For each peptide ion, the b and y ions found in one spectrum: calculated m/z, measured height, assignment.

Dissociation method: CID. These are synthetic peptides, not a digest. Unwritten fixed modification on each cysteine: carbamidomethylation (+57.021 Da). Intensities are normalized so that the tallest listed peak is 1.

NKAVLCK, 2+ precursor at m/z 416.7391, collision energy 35
147.113		0.04 (y1)
243.145		0.22 (b2)
307.143		0.09 (y2)
314.182		0.14 (b3)
359.718		0.17 (y6^2)
420.228		0.04 (y3)
519.296		0.33 (y4)
526.335		0.05 (b5)
590.333		1.00 (y5)
686.365		0.06 (b6)

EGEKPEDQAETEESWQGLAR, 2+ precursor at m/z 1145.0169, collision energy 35
416.262		0.13 (y4)
541.262		0.06 (b5)
544.320		0.10 (y5)
557.238		0.03 (b10^2)
653.307		0.06 (y11^2)
670.304		0.10 (b6)
730.399		0.16 (y6)
736.805		0.03 (b13^2)
785.331		0.39 (b7)
817.432		0.52 (y7)
874.890		0.03 (y15^2)
913.390		0.06 (b8)
923.416		0.19 (y16^2)
946.474		0.39 (y8)
984.427		0.16 (b9)
987.464		0.68 (y17^2)
1051.985		0.13 (y18^2)
1057.961		0.03 (b19^2)
1075.517		0.26 (y9)
1080.496		0.81 (y19^2)
1113.469		0.29 (b10)
1176.564		0.58 (y10)
1305.607		0.26 (y11)
1343.560		0.16 (b12)
1376.644		0.39 (y12)
1472.602		0.10 (b13)
1504.703		0.97 (y13)
1619.730		0.35 (y14)
1745.714		0.03 (b15)
1748.772		0.03 (y15)
1845.825		1.00 (y16)
1873.772		0.10 (b16)

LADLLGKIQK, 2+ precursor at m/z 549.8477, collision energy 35
185.128		0.08 (b2)
275.171		0.04 (y2)
300.155		0.49 (b3)
343.732		0.03 (y6^2)
388.255		0.12 (y3)
400.274		0.14 (y7^2)
412.766		0.02 (b8^2)
413.239		0.28 (b4)
457.787		0.67 (y8^2)
493.306		0.36 (y9^2)
516.350		0.09 (y4)
526.324		0.22 (b5)
573.372		1.00 (y5)
583.345		0.03 (b6)
686.456		0.63 (y6)
711.440		0.07 (b7)
799.540		0.20 (y7)
824.524		0.12 (b8)
914.567		0.24 (y8)
952.583		0.19 (b9)
985.604		0.03 (y9)

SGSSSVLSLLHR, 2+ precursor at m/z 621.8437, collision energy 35
175.119		0.02 (y1)
232.093		0.02 (b3)
312.178		0.22 (y2)
319.125		0.02 (b4)
369.735		0.07 (y6^2)
406.157		0.03 (b5)
419.269		0.02 (y7^2)
425.262		0.30 (y3)
462.785		0.05 (y8^2)
505.225		0.08 (b6)
506.301		0.21 (y9^2)
534.788		0.03 (b11^2)
538.346		0.25 (y4)
549.817		0.23 (y10^2)
578.328		0.07 (y11^2)
625.378		0.05 (y5)
705.341		0.03 (b8)
738.462		1.00 (y6)
818.425		0.05 (b9)
837.531		0.29 (y7)
924.562		0.15 (y8)
931.509		0.06 (b10)
1011.595		0.04 (y9)
1068.568		0.18 (b11)
1098.627		0.01 (y10)

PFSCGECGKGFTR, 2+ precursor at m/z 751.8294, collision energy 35
245.128		0.06 (b2)
276.167		0.04 (y2)
332.160		0.05 (b3)
333.190		0.02 (y6^2)
413.205		0.01 (y7^2)
423.235		0.06 (y3)
477.727		0.02 (y8^2)
480.257		0.38 (y4)
492.191		0.05 (b4)
506.237		0.05 (y9^2)
512.205		0.01 (b9^2)
540.716		0.01 (b10^2)
549.213		0.02 (b5)
586.253		0.13 (y10^2)
608.352		0.08 (y5)
614.250		0.03 (b11^2)
629.769		1.00 (y11^2)
664.774		0.02 (b12^2)
665.373		0.19 (y6)
678.255		0.14 (b6)
703.303		0.49 (y12^2)
825.404		0.37 (y7)
838.286		0.05 (b7)
895.307		0.02 (b8)
954.446		0.10 (y8)
1011.468		0.35 (y9)
1023.402		0.19 (b9)
1080.424		0.05 (b10)
1171.498		0.17 (y10)
1227.492		0.07 (b11)
1258.530		0.35 (y11)
1328.540		0.05 (b12)
1405.599		0.03 (y12)

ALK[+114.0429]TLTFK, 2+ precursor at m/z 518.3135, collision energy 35
185.128		0.06 (b2)
294.181		0.14 (y2)
395.229		0.30 (y3)
426.253		1.00 (y6^2)
427.266		0.59 (b3)
445.261		0.01 (b7^2)
482.795		0.29 (y7^2)
508.313		0.13 (y4)
528.314		0.05 (b4)
609.361		0.82 (y5)
641.398		0.14 (b5)
742.446		0.09 (b6)
851.499		0.64 (y6)
889.514		0.09 (b7)

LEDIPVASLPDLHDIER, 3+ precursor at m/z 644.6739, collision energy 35
243.134		0.04 (b2)
358.161		0.12 (b3)
471.245		0.08 (b4)
497.751		0.01 (y8^2)
554.293		0.01 (y9^2)
597.809		0.02 (y10^2)
633.328		0.02 (y11^2)
682.862		0.02 (y12^2)
731.388		1.00 (y13^2)
787.930		0.05 (y14^2)
845.444		0.41 (y15^2)
909.965		0.03 (y16^2)
994.495		0.04 (y8)

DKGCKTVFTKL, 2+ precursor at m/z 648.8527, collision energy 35
244.129		0.03 (b2)
260.197		0.07 (y2)
295.142		0.01 (b5^2)
354.718		0.02 (y6^2)
361.245		0.05 (y3)
395.200		0.02 (b7^2)
418.766		0.01 (y7^2)
461.181		0.04 (b4)
468.734		0.01 (b8^2)
508.313		0.09 (y4)
519.258		0.06 (b9^2)
527.292		0.13 (y9^2)
583.305		1.00 (b10^2)
589.276		0.11 (b5)
591.339		0.81 (y10^2)
607.381		0.08 (y5)
690.324		0.02 (b6)
708.429		0.08 (y6)
789.392		0.09 (b7)
836.524		0.04 (y7)
936.461		0.21 (b8)
996.555		0.03 (y8)
1037.508		0.30 (b9)
1053.576		0.22 (y9)

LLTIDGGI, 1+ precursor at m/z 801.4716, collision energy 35
328.223		0.23 (b3)
361.172		0.49 (y4)
441.307		0.21 (b4)
474.256		0.72 (y5)
556.334		0.10 (b5)
575.304		1.00 (y6)
613.356		0.20 (b6)
670.377		0.33 (b7)
688.388		0.09 (y7)